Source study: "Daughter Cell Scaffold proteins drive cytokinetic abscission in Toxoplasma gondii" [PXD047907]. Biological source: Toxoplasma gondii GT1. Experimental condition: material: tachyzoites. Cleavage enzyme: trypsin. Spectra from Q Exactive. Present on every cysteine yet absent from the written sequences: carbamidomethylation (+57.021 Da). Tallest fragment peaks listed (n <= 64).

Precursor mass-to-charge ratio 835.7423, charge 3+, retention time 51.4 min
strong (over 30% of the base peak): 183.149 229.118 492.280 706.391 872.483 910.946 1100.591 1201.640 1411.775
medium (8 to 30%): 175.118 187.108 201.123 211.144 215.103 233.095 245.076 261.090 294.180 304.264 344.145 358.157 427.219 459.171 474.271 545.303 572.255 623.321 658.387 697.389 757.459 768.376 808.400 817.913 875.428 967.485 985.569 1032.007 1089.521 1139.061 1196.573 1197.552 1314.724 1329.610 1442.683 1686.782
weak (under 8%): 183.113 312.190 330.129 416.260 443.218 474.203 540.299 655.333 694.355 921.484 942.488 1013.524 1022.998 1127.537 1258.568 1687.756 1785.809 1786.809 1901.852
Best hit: IDVDELADVAEREEINAMPTFK
Assignment confidence: 0.99
Modified residues: none | Formula: C108H173N27O39S | Calculated monoisotopic mass: 2504.2105 Da | Precursor error: -2.2 ppm | Bond coverage: 15 of 21 | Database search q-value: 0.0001 | Species: Toxoplasma gondii | Order not fixed by the main ion series: A10-E14, P19-T20, F21-K22
Ions assigned: 492.280: y(4), 910.946: y(16)^2+, 229.118: b(2), 1089.521: y(19)^2+, 967.485: y(17)^2+, 817.913: y(14)^2+, 875.428: y(15)^2+, 1196.573: y(21)^2+, 294.180: y(2), 1139.061: y(20)^2+, 201.123: a(2), 1032.007: y(18)^2+, 459.171: internal-DVDE, 572.255: b(5), 808.400: y(7), 474.271: y(4)-H2O, 623.321: y(5), 768.376: y(13)^2+, 344.145: internal-VDE, 443.218: b(4), 694.355: y(6), 1022.998: y(18)-H2O^2+, 921.484: y(8), 330.129: internal-DVD